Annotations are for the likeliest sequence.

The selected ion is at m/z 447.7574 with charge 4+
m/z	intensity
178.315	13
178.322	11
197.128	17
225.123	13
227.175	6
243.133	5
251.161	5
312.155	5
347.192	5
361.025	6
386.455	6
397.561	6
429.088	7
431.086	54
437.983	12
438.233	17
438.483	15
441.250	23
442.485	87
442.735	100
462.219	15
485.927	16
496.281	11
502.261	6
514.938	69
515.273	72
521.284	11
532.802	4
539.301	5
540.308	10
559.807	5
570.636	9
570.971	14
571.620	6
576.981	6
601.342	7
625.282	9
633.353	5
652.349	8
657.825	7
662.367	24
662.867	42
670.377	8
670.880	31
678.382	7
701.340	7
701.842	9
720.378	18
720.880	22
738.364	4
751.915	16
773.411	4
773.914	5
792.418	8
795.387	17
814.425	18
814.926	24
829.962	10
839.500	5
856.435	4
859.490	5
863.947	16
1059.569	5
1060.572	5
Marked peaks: 397.56: y10+++; 521.28: y13+++; 539.30: z9++; 652.35: z11++; 773.41: z13++; 227.18: b2+; 859.49: c7+; 1059.57: c9+; 678.38: c12++; 751.92: c13++; 829.96: c14++; 601.34: y5-NH3+; 773.91: z13++ 13C; 1060.57: c9+ 13C
Rank 1: LIELEPFAEKPAFRK, 45% or LLELEPFAEKPAFRK, 45%
Measured neutral mass: 1787.000 Da

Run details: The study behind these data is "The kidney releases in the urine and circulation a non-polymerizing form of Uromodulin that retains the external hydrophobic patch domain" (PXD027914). The sample: organism: Homo sapiens; method: Orbitrap Fusion Lumos, trypsin digest, EThcD. Protease used: trypsin. The technique used to fragment the peptides was EThcD.